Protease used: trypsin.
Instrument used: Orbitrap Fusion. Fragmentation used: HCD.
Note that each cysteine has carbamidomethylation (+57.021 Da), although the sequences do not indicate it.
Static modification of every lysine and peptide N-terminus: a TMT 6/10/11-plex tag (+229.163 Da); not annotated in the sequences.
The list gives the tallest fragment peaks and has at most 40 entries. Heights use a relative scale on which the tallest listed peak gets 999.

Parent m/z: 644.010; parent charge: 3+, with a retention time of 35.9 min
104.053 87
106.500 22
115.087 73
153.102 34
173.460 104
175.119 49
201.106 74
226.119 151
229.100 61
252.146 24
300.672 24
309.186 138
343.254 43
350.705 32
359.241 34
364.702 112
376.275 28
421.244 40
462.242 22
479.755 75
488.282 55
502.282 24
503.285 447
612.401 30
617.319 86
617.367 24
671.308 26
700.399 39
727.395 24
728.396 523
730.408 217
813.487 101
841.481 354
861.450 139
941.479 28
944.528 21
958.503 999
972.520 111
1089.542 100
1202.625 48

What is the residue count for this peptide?
It contains 14 residues.

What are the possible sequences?
LCPQLMPMLEEALR [secure]

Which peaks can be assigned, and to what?
104.053 immonium M
175.119 y1
201.106 MP-CO internal
226.119 PQ internal
229.100 MP internal
343.254 b1
359.241 y3
479.755 y8(2+)
488.282 y4
503.285 b2
617.319 y5
671.308 PMLEEA internal
700.399 a4
728.396 b4
730.408 y6
813.487 a5
841.481 b5
861.450 y7
941.479 y8-NH3
944.528 a6
958.503 y8
972.520 b6
1089.542 y9
1202.625 y10

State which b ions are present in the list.
b1, b2, b4, b5 and b6.

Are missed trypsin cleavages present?
Count: 0.